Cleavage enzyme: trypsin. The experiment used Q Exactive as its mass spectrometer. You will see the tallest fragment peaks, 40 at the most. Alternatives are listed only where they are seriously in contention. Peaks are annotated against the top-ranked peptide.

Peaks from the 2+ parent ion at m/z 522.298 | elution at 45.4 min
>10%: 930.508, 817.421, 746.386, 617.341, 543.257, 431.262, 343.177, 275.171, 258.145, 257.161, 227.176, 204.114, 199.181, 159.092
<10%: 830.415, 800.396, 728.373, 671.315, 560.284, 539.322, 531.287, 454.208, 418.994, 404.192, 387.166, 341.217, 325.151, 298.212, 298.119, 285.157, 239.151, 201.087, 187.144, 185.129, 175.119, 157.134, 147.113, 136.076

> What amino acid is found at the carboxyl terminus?
That is lysine (K).

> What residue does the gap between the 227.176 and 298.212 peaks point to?
Subtraction gives 71.036, which matches the residue mass of alanine (A) (71.037).

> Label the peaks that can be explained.
817.421 -> y6; 199.181 -> a2; 617.341 -> y4; 227.176 -> b2; 930.508 -> y7; 431.262 -> y3; 746.386 -> y5; 258.145 -> y2-17; 343.177 -> int. WK[Formyl]; 159.092 -> imm. W; 543.257 -> int. AEWK[Formyl]; 275.171 -> y2; 257.161 -> y2-18; 285.157 -> int. K[Formyl]Q; 387.166 -> int. AEW; 157.134 -> int. LA-28; 728.373 -> y5-18; 201.087 -> int. AE; 800.396 -> y6-17; 185.129 -> int. LA; 147.113 -> y1; 298.212 -> b3

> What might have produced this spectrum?
ILAEWK[Formyl]QK
Confidence: 90%

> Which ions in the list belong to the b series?
b2 and b3.

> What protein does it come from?
Myosin-2 (Myh2, G3UW82), residues 1459 to 1466 (other genes whose proteins hold it: 3).

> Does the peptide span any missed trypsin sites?
None present.

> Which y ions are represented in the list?
y1, y2, y3, y4, y5, y6 and y7.